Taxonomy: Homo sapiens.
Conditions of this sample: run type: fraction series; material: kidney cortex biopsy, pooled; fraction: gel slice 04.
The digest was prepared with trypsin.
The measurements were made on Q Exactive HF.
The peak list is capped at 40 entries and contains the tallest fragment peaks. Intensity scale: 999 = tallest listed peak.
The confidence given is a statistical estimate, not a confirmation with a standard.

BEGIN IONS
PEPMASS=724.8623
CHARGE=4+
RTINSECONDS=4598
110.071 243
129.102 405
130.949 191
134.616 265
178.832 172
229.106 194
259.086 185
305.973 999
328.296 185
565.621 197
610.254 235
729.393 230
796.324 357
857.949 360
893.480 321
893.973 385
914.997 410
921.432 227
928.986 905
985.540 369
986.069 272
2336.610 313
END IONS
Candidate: FRPSLEERLESIISGAALMADSSC[Carbamidomethyl]TR
Certainty: 0.90
Elemental formula: C121H202N36O42S2; Calculated monoisotopic mass: 2895.4219 Da; Precursor mass error: -0.6 ppm; Explained intensity: 37%; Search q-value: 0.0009; Order not fixed by the main ion series: F1-I12, I13-G15, A20-D21, S22-R26
Peak annotations: 610.254 y5; 796.324 y7; 729.393 b12 2+; 857.949 b15 2+; 893.480 b16 2+; 928.986 b17 2+; 985.540 b18 2+